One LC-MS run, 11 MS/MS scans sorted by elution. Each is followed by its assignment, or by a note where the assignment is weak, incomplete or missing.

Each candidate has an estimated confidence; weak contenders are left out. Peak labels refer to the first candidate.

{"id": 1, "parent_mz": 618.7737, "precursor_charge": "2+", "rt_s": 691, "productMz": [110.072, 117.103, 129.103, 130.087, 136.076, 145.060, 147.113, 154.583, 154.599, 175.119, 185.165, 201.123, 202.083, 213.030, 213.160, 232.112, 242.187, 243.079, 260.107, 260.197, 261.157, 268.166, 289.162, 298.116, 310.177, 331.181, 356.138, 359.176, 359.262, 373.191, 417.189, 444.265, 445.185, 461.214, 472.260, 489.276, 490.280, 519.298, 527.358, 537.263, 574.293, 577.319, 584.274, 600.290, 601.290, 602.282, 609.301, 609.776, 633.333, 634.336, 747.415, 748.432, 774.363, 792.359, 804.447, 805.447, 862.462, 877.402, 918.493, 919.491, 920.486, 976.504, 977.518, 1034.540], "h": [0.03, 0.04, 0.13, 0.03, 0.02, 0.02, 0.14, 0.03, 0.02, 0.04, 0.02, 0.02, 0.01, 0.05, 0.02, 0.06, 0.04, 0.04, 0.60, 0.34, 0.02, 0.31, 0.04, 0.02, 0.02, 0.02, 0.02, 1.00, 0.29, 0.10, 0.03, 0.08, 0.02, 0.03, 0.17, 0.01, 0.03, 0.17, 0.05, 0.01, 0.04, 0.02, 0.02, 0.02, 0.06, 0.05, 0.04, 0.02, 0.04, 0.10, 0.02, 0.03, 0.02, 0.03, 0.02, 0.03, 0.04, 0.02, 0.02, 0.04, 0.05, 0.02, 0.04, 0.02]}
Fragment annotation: y1 +R at 175.119 | y2 +N at 289.162 | y4 +GD at 461.214 | y5 +L at 574.293 | y6 +W(diox) at 792.359 | b4 at 445.185 | b7(2+) +W(diox)LG at 417.189 | y6-H2O at 774.363 | precursor-H2O(2+) at 609.776 | immonium H at 110.072 | immonium Y at 136.076
Proposed peptides:
1) YSGHW(diox)LGDNR: weak, 40%

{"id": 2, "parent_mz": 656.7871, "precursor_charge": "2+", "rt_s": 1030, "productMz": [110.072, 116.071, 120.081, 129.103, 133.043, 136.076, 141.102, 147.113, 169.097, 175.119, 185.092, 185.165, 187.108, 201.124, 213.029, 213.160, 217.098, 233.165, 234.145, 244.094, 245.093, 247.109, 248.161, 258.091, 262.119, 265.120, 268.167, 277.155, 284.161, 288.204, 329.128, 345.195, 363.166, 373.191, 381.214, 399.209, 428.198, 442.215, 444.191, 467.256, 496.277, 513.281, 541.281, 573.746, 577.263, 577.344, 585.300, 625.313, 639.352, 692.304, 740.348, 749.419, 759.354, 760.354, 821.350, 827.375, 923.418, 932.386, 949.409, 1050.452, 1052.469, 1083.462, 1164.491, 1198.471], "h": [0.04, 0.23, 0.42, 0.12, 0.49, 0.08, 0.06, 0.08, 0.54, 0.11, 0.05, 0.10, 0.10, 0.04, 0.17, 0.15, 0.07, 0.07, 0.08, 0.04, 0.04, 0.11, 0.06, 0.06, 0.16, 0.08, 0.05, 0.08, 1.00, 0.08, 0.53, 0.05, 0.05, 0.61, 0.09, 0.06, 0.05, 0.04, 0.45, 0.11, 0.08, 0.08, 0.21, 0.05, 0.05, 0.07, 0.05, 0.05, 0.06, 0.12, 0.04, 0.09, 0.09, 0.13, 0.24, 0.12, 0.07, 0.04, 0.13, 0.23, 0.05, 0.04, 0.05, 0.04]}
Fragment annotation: y1 +R at 175.119 | y2 +I at 288.204 | y5 +DC(cam)E at 692.304 | y6 +E at 821.350 | y7 +Q at 949.409 | y8 +T at 1050.452 | y9 +N at 1164.491 | b2 +FN at 262.119 | b3 +T at 363.166 | y7-NH3 at 932.386 | y9-H2O(2+) at 573.746 | b2-NH3 at 245.093 | immonium F at 120.081 | immonium C(cam) at 133.043
Proposed peptides:
1) FNTQEDC(cam)EIR at M+1: very strong, 99%
Mods: carbamidomethylation on C7; Backbone bonds with an ion: 7 of 9; Organism: Danio rerio

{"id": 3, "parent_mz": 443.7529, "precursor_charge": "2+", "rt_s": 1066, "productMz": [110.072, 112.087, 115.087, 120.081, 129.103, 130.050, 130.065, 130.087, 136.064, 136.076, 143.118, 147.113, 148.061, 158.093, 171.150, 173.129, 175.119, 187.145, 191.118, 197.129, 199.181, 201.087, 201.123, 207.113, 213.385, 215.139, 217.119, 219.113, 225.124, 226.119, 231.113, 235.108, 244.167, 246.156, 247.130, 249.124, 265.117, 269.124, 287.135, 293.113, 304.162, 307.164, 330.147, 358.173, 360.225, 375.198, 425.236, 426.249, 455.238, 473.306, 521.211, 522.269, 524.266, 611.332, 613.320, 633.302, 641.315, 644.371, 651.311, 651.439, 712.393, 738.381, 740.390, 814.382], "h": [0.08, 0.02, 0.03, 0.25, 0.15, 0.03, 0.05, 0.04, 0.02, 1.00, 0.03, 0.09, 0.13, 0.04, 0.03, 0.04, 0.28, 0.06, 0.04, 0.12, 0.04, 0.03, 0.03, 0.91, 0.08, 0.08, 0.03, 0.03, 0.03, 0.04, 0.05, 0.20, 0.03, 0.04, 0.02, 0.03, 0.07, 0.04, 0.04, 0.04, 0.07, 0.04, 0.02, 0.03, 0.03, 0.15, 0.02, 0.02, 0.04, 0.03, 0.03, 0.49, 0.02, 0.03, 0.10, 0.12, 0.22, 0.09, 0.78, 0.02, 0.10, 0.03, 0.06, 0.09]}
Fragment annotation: y1 +K at 147.113 | y3 +NV at 360.225 | y4 +I at 473.306 | y6 +GN at 644.371 | b6 at 641.315 | b7 +V at 740.390 | y1-H2O at 129.103 | y1-NH3 at 130.087 | b2-H2O at 225.124 | a2 at 215.139 | a7 at 712.393
Proposed peptides:
1) ELGNINVK: moderate, 70%

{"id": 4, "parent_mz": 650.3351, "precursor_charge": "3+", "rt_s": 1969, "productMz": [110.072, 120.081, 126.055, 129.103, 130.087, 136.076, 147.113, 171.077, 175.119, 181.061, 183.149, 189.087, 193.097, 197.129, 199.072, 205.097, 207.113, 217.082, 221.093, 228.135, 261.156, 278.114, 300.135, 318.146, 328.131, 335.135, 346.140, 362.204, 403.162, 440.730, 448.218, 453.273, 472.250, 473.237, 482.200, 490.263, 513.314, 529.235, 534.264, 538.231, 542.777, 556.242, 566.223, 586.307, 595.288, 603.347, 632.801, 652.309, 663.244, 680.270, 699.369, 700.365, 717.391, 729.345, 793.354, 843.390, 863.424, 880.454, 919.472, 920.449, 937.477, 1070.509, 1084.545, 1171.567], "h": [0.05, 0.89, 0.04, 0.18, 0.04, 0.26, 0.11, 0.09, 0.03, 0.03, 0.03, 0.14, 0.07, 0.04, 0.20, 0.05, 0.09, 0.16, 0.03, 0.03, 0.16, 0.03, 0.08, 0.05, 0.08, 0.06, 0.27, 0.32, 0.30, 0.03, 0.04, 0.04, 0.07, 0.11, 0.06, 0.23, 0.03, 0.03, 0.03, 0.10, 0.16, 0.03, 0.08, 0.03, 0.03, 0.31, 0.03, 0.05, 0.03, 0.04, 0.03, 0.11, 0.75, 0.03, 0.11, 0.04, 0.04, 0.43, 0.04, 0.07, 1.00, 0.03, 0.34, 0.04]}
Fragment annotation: y1 +R at 175.119 | y4 +C(cam)GH at 529.235 | y6 +SI at 729.345 | y7 +N at 843.390 | y9 +NI at 1070.509 | b6 at 652.309 | b6-NH3(2+) at 318.146 | immonium H at 110.072
Proposed peptides:
1) KVDDGHIININSIC(cam)GHR at M+1: moderate, 65%

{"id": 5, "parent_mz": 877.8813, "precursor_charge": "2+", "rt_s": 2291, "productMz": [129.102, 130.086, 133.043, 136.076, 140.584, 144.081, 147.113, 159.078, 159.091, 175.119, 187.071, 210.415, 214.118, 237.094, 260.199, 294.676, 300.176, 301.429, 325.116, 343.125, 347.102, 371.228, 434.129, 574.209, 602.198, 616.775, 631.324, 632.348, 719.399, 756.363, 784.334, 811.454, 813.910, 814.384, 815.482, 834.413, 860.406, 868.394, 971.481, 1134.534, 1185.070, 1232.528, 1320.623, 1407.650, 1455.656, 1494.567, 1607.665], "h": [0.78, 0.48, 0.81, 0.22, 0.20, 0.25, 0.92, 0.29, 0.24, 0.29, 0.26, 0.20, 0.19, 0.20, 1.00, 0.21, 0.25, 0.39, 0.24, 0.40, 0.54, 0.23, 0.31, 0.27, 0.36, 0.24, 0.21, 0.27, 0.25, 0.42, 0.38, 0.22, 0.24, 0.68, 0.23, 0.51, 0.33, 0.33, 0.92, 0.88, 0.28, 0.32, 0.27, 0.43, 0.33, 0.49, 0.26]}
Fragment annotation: y1 +K at 147.113 | y2 +I at 260.199 | y6 at 719.399 | y7 +D at 834.413 | y8 +H at 971.481 | y9 +Y at 1134.534 | y10 +W at 1320.623 | y11 +S at 1407.650 | y12(2+) +C(cam) at 784.334 | b2 +DA at 187.071 | b3 +C(cam) at 347.102 | b4 +S at 434.129 | b12 at 1494.567 | b13 +I at 1607.665 | y1-H2O at 129.102 | y1-NH3 at 130.086 | y3-H2O at 371.228 | b5-H2O at 602.198 | a2 at 159.078 | immonium C(cam) at 133.043 | immonium Y at 136.076 | immonium W at 159.091
Proposed peptides:
1) DAC(cam)SWYHDQTTEIK at M+1: very strong, 99%
Mods: carbamidomethylation on C3; Backbone bonds with an ion: 9 of 13; Organism: Danio rerio

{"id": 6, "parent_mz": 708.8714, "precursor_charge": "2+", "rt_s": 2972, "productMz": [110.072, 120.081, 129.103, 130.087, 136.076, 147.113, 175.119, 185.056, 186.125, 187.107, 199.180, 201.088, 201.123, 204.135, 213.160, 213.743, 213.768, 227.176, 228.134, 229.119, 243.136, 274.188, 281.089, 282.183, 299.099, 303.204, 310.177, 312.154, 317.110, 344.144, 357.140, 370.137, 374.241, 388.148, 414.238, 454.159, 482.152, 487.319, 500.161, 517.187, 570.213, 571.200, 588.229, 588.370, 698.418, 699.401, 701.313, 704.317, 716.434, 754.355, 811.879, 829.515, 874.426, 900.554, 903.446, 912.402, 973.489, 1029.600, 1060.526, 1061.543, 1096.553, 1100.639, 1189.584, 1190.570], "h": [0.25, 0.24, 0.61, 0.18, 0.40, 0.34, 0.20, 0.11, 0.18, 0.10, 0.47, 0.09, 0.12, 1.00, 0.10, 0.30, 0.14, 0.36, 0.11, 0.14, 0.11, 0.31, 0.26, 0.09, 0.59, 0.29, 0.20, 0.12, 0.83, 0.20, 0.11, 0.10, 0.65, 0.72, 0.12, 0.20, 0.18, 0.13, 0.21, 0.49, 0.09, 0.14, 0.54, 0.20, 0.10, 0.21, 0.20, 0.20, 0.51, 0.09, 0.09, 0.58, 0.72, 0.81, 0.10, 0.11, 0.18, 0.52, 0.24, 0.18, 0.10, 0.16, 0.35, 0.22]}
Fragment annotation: y1 +K at 147.113 | y2 +G at 204.135 | y3 +V at 303.204 | y4 +A at 374.241 | y5 +I at 487.319 | y6 +T at 588.370 | y7 +Q at 716.434 | y8 +I at 829.515 | y9 +A at 900.554 | y10 +E at 1029.600 | y11 +A at 1100.639 | b3 +(fo)-SSN at 317.110 | b4 +A at 388.148 | b5 +E at 517.187 | b6 +A at 588.229 | b7 +I at 701.313 | y1-H2O at 129.103 | y1-NH3 at 130.087 | y2-H2O at 186.125 | y2-NH3 at 187.107 | y7-H2O at 698.418 | y7-NH3 at 699.401 | b2-H2O at 185.056 | b3-H2O at 299.099 | b4-H2O at 370.137 | b5-NH3 at 500.161 | b6-H2O at 570.213 | b6-NH3 at 571.200 | b9-H2O at 912.402 | int AE at 201.088 | int AVG at 228.134 | int AIQT at 414.238
Proposed peptides:
1) (fo)-SSNAEAIQTIAVGK: moderate, 75%
2) S(fo)SNAEAIQTIAVGK: very weak, 5%
3) SS(fo)NAEAIQTIAVGK: very weak, 5%
Localization is not certain.
Organism: Danio rerio

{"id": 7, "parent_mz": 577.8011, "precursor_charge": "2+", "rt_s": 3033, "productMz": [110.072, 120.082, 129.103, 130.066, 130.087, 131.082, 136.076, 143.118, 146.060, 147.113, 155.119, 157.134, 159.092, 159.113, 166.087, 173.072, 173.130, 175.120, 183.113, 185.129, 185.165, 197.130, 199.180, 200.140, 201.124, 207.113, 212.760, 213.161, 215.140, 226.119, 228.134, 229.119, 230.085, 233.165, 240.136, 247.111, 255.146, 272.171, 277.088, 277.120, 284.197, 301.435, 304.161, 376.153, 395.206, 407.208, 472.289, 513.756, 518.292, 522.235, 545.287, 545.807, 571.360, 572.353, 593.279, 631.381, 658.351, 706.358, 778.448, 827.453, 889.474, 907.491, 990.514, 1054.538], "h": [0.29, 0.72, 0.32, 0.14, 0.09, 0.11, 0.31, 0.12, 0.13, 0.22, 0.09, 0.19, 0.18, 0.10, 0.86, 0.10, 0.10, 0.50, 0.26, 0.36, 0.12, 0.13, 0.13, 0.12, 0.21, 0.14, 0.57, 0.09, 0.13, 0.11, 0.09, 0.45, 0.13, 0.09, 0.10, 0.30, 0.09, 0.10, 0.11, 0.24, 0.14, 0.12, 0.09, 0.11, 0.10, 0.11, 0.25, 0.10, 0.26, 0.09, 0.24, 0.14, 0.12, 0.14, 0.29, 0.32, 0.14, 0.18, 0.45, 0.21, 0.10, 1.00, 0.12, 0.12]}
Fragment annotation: y1 +R at 175.120 | y2 +E at 304.161 | y4 +TL at 518.292 | y5 +L at 631.381 | y6 +F at 778.448 | y7 +E at 907.491 | y8 +M(ox) at 1054.538 | b2 +VM(ox) at 247.111 | b3 +E at 376.153 | y7-H2O at 889.474 | b2-CH4SO at 183.113 | immonium F at 120.082
Proposed peptides:
1) VM(ox)EFLTLER at M+1: very strong, 99%
Mods: oxidation on M2; Backbone bonds with an ion: 7 of 8; Organism: Danio rerio

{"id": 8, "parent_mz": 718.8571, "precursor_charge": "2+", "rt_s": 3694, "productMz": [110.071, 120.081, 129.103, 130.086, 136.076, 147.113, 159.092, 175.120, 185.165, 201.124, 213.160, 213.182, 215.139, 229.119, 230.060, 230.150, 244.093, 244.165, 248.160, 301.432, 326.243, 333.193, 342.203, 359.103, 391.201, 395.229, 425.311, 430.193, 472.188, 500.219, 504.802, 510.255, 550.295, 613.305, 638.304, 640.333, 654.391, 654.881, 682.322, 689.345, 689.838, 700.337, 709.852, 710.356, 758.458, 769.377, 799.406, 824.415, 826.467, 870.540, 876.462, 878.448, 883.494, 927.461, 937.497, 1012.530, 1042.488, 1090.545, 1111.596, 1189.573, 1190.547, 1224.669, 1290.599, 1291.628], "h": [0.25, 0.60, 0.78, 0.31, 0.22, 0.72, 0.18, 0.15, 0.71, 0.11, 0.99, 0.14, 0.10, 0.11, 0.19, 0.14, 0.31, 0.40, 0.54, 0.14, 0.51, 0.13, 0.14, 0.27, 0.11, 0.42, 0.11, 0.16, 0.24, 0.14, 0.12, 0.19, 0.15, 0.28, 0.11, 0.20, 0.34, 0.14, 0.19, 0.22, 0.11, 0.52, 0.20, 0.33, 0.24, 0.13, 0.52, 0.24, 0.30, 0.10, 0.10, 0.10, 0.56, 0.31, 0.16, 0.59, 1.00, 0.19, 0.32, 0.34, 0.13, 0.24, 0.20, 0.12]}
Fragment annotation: y1 +K at 147.113 | y2 +T at 248.160 | y3 +F at 395.229 | y4 +D at 510.255 | y7 +SVQ at 824.415 | y8 +L at 937.497 | b4 at 500.219 | b5 +L at 613.305 | b6 +S at 700.337 | b7 +V at 799.406 | b8 +Q at 927.461 | b9 +D at 1042.488 | b10 +F at 1189.573 | b11 +T at 1290.599 | y1-H2O at 129.103 | y1-NH3 at 130.086 | y2-H2O at 230.150 | b6-H2O at 682.322 | precursor-H2O(2+) at 709.852 | precursor-NH3(2+) at 710.356 | int LS at 201.124 | int QD at 244.093 | int SVQD at 430.193 | immonium F at 120.081
Proposed peptides:
1) M(ox)QE(-h2o)LLSVQDFTK: strong, 85%
Mods: oxidation on M1 and dehydration on E3; Backbone bonds with an ion: 8 of 11; Organism: Danio rerio

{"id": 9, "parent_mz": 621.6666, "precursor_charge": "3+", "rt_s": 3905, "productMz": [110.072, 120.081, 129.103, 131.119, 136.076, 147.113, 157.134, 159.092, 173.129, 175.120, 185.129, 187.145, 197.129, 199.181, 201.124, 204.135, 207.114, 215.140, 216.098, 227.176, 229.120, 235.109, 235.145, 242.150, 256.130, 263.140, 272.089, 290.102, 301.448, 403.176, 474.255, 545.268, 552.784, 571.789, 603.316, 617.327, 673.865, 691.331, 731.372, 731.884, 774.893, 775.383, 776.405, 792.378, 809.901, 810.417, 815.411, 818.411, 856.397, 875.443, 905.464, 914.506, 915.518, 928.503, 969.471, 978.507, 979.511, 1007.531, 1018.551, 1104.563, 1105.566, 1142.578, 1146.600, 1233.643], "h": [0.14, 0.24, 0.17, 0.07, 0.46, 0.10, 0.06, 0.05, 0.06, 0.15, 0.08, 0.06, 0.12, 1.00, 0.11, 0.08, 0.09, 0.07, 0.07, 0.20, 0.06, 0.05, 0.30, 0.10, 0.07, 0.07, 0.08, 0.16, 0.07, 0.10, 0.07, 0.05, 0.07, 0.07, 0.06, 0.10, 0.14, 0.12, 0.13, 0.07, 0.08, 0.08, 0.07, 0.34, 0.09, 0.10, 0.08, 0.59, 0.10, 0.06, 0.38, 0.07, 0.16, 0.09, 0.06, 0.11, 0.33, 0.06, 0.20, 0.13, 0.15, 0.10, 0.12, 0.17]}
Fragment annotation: y1 +R at 175.120 | y5 at 691.331 | y6 +T at 792.378 | y7 +L at 905.464 | y8 +L at 1018.551 | y9 +Q at 1146.600 | y10 +S at 1233.643 | y10(2+) at 617.327 | y11(2+) +L at 673.865 | y12(2+) +D at 731.372 | y13(2+) +S at 774.893 | y14(2+) +S at 818.411 | b2 +LI at 227.176 | y14-NH3(2+) at 809.901 | a2 at 199.181 | int IS-CO at 173.129 | int LT-CO at 187.145 | int LT-H2O at 197.129 | int IS at 201.124 | int LT at 215.140 | int SQ at 216.098 | int DL at 229.120 | int QL at 242.150
Proposed peptides:
1) LISSDLSQLLTC(cam)NNKR at M+1: very strong, 99%
Mods: carbamidomethylation on C12; Backbone bonds with an ion: 11 of 15; Organism: Danio rerio

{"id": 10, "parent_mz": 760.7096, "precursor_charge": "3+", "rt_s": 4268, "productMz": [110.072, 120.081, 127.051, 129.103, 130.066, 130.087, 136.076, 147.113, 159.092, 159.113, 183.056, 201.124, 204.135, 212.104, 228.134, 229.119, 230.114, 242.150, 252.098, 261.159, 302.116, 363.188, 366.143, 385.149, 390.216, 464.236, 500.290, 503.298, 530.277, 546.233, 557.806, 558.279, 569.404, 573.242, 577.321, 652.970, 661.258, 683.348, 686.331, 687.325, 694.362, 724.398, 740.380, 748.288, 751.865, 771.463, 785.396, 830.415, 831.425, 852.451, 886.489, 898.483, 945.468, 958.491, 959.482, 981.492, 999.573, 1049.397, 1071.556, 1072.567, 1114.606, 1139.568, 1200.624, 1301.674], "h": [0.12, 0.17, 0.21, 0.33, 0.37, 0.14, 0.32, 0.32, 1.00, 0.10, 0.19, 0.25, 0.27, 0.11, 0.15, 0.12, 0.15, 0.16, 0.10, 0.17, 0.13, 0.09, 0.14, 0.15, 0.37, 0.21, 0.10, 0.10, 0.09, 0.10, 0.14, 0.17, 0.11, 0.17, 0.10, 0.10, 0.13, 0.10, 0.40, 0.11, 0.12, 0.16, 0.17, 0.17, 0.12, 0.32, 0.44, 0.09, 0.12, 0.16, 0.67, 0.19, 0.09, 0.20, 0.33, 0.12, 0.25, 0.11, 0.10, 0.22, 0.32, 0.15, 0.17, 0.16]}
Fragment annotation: y1 +K at 147.113 | y3 +SE at 363.188 | y4 +T at 464.236 | y5 +I at 577.321 | y6 +F at 724.398 | y7 +Q at 852.451 | y8 +E at 981.492 | y10 +GT at 1139.568 | b5 at 573.242 | b6 +I at 686.331 | b7 +V at 785.396 | b8 +I at 898.483 | b17(2+) at 959.482 | y1-H2O at 129.103 | y1-NH3 at 130.087 | y2-NH3(2+) at 130.066 | immonium H at 110.072 | immonium F at 120.081
Proposed peptides:
1) LGEHNIVINEGTEQFITSEK with a sodium ion in place of a proton (+21.982 Da); the site is not settled: strong, 90%

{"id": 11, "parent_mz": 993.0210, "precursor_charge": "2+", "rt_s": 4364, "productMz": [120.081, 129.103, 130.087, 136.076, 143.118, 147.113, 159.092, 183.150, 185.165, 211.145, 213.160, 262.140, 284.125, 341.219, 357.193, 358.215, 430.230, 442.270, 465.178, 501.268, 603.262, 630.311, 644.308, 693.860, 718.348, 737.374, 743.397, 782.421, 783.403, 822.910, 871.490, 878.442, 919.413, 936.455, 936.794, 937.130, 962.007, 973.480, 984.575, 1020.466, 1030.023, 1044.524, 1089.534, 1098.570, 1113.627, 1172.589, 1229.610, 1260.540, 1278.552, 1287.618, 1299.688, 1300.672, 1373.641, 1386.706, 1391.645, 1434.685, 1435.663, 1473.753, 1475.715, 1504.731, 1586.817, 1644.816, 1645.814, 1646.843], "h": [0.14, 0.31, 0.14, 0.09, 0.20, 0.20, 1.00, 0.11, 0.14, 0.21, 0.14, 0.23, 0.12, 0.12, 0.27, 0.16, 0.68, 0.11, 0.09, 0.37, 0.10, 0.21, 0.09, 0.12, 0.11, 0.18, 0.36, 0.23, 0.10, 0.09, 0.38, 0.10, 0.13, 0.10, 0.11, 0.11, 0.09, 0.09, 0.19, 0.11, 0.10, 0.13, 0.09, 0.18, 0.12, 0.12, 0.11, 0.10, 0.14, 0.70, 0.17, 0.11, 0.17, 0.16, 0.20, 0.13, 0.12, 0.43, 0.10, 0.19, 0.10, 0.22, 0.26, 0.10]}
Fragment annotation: y7 at 782.421 | y9 +C(cam)F at 1089.534 | y11 +PT at 1287.618 | y11(2+) at 644.308 | y12 +F at 1434.685 | y14 +PL at 1644.816 | y14(2+) at 822.910 | b2 +VL at 213.160 | b3 +Q at 341.219 | b11 at 1300.672 | y15-NH3(2+) at 878.442 | a2 at 185.165 | immonium F at 120.081 | y14 isotope at 1645.814
Proposed peptides:
1) VLQPLFPTC(cam)FPPENGLR: strong, 85%
Mods: carbamidomethylation on C9; Backbone bonds with an ion: 7 of 16; Organism: Danio rerio

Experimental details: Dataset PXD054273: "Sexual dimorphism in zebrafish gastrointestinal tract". Derived from Danio rerio. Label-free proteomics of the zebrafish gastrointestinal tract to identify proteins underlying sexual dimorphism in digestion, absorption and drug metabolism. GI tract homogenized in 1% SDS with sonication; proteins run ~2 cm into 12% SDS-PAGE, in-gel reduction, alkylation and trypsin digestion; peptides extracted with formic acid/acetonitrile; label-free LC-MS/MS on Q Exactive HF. Sample details: material: gastrointestinal tract. The enzyme used for digestion was trypsin. Tandem mass spectra were obtained on Q Exactive HF by means of HCD fragmentation.